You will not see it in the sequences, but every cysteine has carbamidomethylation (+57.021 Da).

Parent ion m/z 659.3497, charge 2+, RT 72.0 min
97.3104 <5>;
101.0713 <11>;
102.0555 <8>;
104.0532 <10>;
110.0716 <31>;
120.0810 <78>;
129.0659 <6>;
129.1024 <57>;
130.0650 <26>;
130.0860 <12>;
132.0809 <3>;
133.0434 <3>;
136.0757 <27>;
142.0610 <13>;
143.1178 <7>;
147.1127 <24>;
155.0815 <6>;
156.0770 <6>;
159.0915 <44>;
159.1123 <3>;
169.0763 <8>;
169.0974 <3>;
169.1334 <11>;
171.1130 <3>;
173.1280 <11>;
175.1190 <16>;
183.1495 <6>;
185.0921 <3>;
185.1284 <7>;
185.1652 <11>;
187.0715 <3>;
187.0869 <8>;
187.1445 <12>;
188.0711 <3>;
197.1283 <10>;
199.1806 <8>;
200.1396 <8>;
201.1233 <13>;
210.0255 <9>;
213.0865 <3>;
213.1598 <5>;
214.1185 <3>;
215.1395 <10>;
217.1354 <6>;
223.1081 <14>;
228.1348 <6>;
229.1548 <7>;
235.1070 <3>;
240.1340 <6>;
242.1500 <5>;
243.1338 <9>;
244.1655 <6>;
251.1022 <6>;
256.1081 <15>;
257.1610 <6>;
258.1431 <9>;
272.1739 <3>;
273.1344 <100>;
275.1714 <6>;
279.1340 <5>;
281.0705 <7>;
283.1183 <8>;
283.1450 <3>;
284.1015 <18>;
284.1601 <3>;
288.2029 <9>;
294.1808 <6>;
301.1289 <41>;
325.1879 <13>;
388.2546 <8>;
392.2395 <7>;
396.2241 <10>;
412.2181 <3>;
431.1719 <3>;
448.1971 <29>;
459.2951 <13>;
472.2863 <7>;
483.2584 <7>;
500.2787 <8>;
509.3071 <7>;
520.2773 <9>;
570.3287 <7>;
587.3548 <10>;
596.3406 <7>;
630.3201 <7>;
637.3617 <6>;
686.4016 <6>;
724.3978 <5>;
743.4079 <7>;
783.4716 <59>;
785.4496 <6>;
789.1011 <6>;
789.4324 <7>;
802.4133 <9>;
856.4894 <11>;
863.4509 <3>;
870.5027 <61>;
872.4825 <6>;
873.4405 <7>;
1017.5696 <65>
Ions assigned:
147.1127,y1+ +K
275.1714,y2+ +Q
388.2546,y3+ +L
459.2951,y4+ +A
587.3548,y5+ +Q
294.1808,y5++
783.4716,y7+ +PV
392.2395,y7++
870.5027,y8+ +S
1017.5696,y9+ +F
301.1289,b2+ +NW
448.1971,b3+ +F
129.1024,y1-H2O+
130.0860,y1-NH3+
257.1610,y2-H2O+
258.1431,y2-NH3+
570.3287,y5-NH3+
283.1183,b2-H2O+
284.1015,b2-NH3+
431.1719,b3-NH3+
273.1344,a2+
169.1334,PV-CO internal
185.0921,SP internal
185.1284,AL internal
197.1283,PV internal
200.1396,VQ-CO internal
228.1348,VQ internal
235.1070,FS internal
242.1500,LQ internal
284.1601,SPV internal
325.1879,PVQ internal
396.2241,PVQA internal
412.2181,SPVQ internal
509.3071,PVQAL internal
637.3617,PVQALQ internal
101.0713,imm(Q)
120.0810,imm(F)
159.0915,imm(W)
Plausible peptides:
* NWFSPVQALQK, probability 99%
Formula: C62H92N16O16; Matched intensity: 61%; Bonds covered: 8 of 10; Observed mass: 1316.685 Da; Order not shown by the fragments: N1-W2, P5-V6

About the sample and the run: Source organism: Homo sapiens. Sample details: material: lung tissue; clinical group: lung adenocarcinoma tumor; method: nanoLC-MS/MS, Q Exactive Plus, data-dependent, label-free. MS2 fragmentation method: HCD.